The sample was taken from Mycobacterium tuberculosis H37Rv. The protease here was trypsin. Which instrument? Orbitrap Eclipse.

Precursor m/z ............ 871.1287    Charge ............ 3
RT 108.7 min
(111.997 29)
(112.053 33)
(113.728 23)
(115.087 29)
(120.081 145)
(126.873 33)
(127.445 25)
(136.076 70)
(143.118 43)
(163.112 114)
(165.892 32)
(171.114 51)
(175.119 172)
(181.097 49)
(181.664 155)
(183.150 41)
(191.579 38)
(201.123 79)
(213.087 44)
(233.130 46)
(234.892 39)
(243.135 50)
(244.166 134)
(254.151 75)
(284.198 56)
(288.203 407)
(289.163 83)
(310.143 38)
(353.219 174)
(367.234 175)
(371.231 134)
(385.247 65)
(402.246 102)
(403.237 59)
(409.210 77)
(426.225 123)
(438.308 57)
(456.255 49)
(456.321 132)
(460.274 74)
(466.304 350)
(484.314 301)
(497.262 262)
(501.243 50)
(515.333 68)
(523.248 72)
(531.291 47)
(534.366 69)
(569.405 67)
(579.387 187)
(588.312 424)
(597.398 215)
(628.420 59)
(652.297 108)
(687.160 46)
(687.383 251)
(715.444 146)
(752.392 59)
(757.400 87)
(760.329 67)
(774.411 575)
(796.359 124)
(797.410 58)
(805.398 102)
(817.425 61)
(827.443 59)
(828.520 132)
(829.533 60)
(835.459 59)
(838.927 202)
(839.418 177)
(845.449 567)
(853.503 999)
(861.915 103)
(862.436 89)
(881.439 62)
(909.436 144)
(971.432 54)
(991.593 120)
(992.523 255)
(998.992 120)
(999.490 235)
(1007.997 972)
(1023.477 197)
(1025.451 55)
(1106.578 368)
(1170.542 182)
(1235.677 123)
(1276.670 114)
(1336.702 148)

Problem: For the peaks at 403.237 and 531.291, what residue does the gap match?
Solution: Taking the difference yields 128.054, in agreement with glutamine (Q), residue mass 128.059.

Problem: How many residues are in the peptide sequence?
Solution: 25 amino acid residues.

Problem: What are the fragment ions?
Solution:
120.081: immonium F
143.118: a2
171.114: b2
175.119: y1
201.123: int TV
213.087: int PD
284.198: b3
288.203: y2
310.143: int PPD
367.234: b4-18
371.231: int GITV
385.247: b4
403.237: y3
409.210: int PPDV
456.321: a5
466.304: b5-18
484.314: b5
531.291: y4
569.405: a6
579.387: b6-18
588.312: y5
597.398: b6
652.297: int PPDVNE
687.383: y6
774.411: y7
827.443: y8-18
845.449: y8
992.523: y9
998.992: y19-18(2+)
999.490: y19-17(2+)
1007.997: y19(2+)
1276.670: y12

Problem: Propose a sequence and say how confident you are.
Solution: LGITVLPPDVNESGLNFASVGQDIR, 99%
Another precursor seems to contribute: M(+15.99)PC(+57.02)TEDYLSLILNR (2+), giving y2 289.163, y3 402.246, y4 515.333, y5 628.420, y6 715.444, y8 991.593